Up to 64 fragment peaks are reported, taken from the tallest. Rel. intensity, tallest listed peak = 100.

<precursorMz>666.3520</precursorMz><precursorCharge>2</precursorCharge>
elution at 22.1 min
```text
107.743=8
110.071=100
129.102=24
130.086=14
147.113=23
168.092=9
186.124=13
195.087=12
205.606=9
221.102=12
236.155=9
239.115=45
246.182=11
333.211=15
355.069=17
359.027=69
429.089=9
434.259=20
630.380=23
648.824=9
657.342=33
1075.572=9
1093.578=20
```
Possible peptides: {"HTTFNTPVTSVK": 0.99}
Modified residues: none
Elemental formula: C59H94N16O19
Theoretical neutral mass: 1330.6881 Da
Intensity explained: 68%
Protein's organism: Aspergillus brasiliensis
Fragment matches: 110.071 is H immonium | 129.102 is y1-H2O | 130.086 is y1-NH3 | 147.113 is y1 | 221.102 is b2-H2O | 239.115 is b2 | 246.182 is y2 | 333.211 is y3 | 434.259 is y4 | 630.380 is y6 | 657.342 is p-H2O^2 | 1075.572 is y10-H2O | 1093.578 is y10

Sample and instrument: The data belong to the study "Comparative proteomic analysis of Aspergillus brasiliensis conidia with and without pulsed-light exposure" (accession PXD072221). Species sampled: Aspergillus brasiliensis CBS 101740. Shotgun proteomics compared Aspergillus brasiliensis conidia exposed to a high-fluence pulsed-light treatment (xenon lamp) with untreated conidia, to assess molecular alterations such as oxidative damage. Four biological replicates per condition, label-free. Protease used: trypsin. Run on Q Exactive HF.